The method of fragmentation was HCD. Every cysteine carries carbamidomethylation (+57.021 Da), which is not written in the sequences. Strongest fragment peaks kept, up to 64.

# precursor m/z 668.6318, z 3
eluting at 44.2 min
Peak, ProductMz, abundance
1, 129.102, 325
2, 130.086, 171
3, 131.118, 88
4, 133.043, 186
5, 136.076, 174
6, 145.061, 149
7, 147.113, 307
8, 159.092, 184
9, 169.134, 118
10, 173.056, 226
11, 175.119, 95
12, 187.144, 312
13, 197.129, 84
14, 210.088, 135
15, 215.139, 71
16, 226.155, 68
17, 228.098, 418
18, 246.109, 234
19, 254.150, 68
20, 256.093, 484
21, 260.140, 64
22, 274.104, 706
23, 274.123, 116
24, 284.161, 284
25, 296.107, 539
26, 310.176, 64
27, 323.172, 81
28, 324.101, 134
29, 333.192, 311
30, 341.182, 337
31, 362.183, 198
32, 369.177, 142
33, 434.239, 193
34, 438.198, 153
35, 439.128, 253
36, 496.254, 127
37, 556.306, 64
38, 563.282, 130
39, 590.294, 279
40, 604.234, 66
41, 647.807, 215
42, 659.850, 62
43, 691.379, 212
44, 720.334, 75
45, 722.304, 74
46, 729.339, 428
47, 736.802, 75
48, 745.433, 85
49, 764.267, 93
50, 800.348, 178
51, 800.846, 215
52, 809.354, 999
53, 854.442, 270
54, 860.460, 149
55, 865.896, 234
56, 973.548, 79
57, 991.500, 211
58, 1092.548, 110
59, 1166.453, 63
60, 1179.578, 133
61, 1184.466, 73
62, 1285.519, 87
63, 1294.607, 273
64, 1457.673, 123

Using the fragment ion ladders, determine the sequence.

From precursor m/z 668.6318 and charge 3+, the neutral mass comes to 2002.874 Da.

Beginning at water plus a proton (19.018), read the y ions from the C-terminus:
y1 147.113: +128.095 = K
y2 333.192: +186.079 = W
y3 434.239: +101.047 = T
y4 563.282: +129.043 = E
y5 691.379: +128.097 = K
y6 854.442: +163.063 = Y
y7 991.500: +137.058 = H
y8 1092.548: +101.048 = T
y9 1179.578: +87.030 = S
y10 1294.607: +115.029 = D
y11 1457.673: +163.066 = Y
Interval from the last y ion to the full peptide (MH+): 546.21 = a gap (residues unknown)

b ladder, starting at 1.007 for a proton, read from the N-terminus:
b2 173.056: +172.049 = a gap that could be D + G
b3 274.104: +101.048 = T

b 274.104 plus y 1457.673 differs from the neutral mass plus two protons by 273.11 = a gap that could be C(+57.02) + L/I, or S + W

Putting the steps together: <172.049>T<273.11>YDSTHYKETWK. This is not a full sequence.

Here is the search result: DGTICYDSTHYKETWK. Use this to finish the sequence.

172.049 Da is DG, whose residues add up to 172.048.
273.11 Da is IC(cam), whose residues add up to 273.115.
The peptide's calculated mass is 2002.873 Da.

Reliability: high
Marked peaks:
| m/z | ion |
|---|---|
| 809.354 | y12++ |
| 274.104 | b3 |
| 296.107 | internal CY-CO |
| 256.093 | b3-H2O |
| 729.339 | y11++ |
| 129.102 | y1-H2O |
| 187.144 | internal TI-CO |
| 333.192 | y2 |
| 147.113 | y1 |
| 590.294 | y9++ |
| 1294.607 | y10 |
| 854.442 | y6 |
| 439.128 | internal CYD |
| 246.109 | a3 |
| 865.896 | y13++ |
| 173.056 | b2 |
| 647.807 | y10++ |
| 800.846 | y12-NH3++ |
| 691.379 | y5 |
| 991.500 | y7 |
| 434.239 | y3 |
| 133.043 | Imm-C(cam) |
| 159.092 | Imm-W |
| 800.348 | y12-H2O++ |
| 136.076 | Imm-Y |
| 130.086 | y1-NH3 |
| 145.061 | a2 |
| 369.177 | b4-H2O |
| 324.101 | internal CY |
| 1179.578 | y9 |
| 563.282 | y4 |
| 496.254 | y7++ |
| 1457.673 | y11 |
| 274.123 | internal IC |
| 1092.548 | y8 |
| 197.129 | internal TI-H2O |
| 720.334 | y11-H2O++ |
| 215.139 | internal TI |